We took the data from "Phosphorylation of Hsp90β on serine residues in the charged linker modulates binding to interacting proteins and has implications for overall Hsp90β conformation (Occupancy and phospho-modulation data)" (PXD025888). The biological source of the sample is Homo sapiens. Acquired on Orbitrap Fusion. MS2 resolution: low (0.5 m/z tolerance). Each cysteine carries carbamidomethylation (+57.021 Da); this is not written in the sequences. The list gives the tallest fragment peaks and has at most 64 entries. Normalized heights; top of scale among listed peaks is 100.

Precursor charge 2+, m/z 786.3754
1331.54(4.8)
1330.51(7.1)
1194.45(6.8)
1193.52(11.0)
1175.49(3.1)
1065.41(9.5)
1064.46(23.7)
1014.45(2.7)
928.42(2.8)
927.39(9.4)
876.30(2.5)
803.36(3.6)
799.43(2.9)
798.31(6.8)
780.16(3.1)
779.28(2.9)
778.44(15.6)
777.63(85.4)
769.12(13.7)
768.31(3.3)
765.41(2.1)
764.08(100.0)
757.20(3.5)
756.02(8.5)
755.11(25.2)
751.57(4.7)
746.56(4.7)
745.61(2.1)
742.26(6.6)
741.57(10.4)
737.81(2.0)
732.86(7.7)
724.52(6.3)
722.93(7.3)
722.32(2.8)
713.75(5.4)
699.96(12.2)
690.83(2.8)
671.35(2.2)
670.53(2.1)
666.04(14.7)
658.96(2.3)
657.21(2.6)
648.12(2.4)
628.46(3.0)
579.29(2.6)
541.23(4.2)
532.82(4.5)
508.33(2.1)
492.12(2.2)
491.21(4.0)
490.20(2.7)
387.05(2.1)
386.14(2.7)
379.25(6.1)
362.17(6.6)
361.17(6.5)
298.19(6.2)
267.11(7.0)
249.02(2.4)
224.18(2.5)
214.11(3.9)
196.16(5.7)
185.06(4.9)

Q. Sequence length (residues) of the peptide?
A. Residues: 12.

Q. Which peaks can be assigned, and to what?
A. {"185.06": "y1", "214.11": "a2", "224.18": "b2-H2O", "298.19": "y2", "361.17": "b3-H2O", "362.17": "b3-NH3", "379.25": "b3", "490.20": "b4-H2O", "491.21": "b4-NH3", "508.33": "b4", "532.82": "y8 2+", "541.23": "y4", "666.04": "y10 2+", "722.32": "y11 2+", "777.63": "precursor-H2O 2+", "798.31": "y6", "799.43": "y6 iso1", "927.39": "y7", "928.42": "y7 iso1", "1014.45": "b8-NH3", "1064.46": "y8", "1065.41": "y8 iso1", "1175.49": "y9-H2O", "1193.52": "y9", "1194.45": "y9 iso1", "1330.51": "y10", "1331.54": "y10 iso1"}

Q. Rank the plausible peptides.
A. QIHEHEQENELR[+10.0083] (confidence 0.99)

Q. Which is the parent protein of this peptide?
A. Serine/threonine-protein kinase TAO3 (TAOK3, Q9H2K8), residues 447 to 458.

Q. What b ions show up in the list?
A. b3 and b4.

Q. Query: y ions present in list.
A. y1, y2, y4, y6, y7, y8, y9, y10 and y11.

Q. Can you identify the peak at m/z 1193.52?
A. m/z 1193.52 is labelled y9, which refers to the last 9 residues (EHEQENELR), charge 1+.